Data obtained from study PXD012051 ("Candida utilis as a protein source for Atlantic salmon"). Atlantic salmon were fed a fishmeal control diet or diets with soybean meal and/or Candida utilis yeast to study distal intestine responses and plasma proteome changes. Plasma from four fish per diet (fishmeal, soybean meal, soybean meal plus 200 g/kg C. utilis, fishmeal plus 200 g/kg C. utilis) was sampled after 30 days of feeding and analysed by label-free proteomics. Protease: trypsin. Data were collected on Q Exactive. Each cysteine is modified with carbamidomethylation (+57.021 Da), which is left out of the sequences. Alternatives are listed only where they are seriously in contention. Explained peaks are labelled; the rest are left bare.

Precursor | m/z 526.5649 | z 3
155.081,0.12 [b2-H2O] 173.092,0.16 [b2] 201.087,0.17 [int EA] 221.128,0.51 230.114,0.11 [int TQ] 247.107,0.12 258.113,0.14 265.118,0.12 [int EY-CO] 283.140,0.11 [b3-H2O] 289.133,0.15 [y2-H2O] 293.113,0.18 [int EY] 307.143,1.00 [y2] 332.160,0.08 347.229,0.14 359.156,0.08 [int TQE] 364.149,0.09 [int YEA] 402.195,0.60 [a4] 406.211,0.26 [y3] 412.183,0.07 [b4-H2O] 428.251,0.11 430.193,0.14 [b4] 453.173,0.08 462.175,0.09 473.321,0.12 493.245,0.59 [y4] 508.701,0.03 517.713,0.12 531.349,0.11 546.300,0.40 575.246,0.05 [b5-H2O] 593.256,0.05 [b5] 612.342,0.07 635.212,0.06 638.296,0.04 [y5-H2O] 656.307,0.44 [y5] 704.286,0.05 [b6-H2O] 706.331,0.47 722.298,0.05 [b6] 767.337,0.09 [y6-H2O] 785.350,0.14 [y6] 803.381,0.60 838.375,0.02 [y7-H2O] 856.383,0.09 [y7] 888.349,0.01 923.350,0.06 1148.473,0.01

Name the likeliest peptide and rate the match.
ATQEYEAEYSVCK
Probability: 0.99
Runners-up: none

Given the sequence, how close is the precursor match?
The expected m/z is 526.5645, making the error +0.8 ppm.

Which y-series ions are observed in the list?
y2, y3, y4, y5, y6 and y7.

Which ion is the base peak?
m/z 307.143: y2, the last 2 residues (CK), charge 1+.

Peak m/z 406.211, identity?
The identity of the m/z 406.211 peak is y3: the last 3 residues (VCK), charge 1+.